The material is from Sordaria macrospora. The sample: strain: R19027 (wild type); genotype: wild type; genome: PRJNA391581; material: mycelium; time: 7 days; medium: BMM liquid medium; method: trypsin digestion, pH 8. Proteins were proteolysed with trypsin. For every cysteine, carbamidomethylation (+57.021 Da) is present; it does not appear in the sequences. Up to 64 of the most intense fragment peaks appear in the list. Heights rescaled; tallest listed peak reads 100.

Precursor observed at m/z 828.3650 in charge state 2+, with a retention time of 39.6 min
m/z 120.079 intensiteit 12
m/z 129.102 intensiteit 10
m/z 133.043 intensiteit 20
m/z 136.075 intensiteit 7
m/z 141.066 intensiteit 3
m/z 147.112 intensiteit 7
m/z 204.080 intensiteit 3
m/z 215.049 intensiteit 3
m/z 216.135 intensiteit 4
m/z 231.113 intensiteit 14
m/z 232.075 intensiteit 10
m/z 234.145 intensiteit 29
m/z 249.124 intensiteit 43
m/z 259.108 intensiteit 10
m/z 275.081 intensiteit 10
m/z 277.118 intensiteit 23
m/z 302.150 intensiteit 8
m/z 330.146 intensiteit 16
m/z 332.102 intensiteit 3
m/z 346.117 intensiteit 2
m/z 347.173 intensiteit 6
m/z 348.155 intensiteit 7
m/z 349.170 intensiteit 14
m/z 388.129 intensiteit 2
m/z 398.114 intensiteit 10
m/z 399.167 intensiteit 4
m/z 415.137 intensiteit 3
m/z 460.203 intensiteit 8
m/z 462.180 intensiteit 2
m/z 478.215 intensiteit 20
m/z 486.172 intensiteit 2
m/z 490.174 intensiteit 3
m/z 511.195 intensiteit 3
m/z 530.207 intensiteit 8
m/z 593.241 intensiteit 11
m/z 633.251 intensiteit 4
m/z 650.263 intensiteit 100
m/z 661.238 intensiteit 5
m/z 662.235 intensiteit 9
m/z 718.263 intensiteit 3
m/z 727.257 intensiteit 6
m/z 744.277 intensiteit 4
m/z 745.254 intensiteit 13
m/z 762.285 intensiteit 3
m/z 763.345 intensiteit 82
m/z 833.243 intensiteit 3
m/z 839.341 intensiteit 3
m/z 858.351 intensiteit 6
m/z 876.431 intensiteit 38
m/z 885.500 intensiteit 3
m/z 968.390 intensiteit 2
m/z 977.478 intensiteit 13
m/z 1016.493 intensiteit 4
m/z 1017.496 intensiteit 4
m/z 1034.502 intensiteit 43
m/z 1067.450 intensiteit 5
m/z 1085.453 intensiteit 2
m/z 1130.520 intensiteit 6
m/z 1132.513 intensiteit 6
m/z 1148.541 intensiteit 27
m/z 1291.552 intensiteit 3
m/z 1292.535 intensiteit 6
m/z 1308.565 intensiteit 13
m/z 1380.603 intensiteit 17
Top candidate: EFACNGTIIGDEDSK (firm)
Modifications: only the fixed ones | Molecular formula: C68H106N18O28S | Theoretical neutral mass: 1654.7145 Da | Backbone bonds with an ion: 13 of 14 | Protein match: SUI1 domain-containing protein (SMACR_05425, A0A8S8ZEB6) | Residues whose order the peaks leave open: E1-F2
Matched peaks:
immonium F 120.08
y1-H2O 129.10
immonium C(cam) 133.04
y1 147.11
internal AC-CO 204.08
y2-H2O 216.14
internal AC 232.08
y2 234.15
a2 249.12
b2-H2O 259.11
internal CN 275.08
b2 277.12
b3-H2O 330.15
internal CNG 332.10
internal ACN 346.12
b3 348.16
y3 349.17
y4-H2O 460.20
y4 478.22
b4-H2O 490.17
y5 593.24
y6 650.26
b6-H2O 661.24
b7-H2O 762.29
y7 763.35
y8 876.43
y9 977.48
y10-H2O 1016.49
y10-H2O 13C 1017.50
y10 1034.50
y11 1148.54
y12-NH3 1291.55
y12 1308.57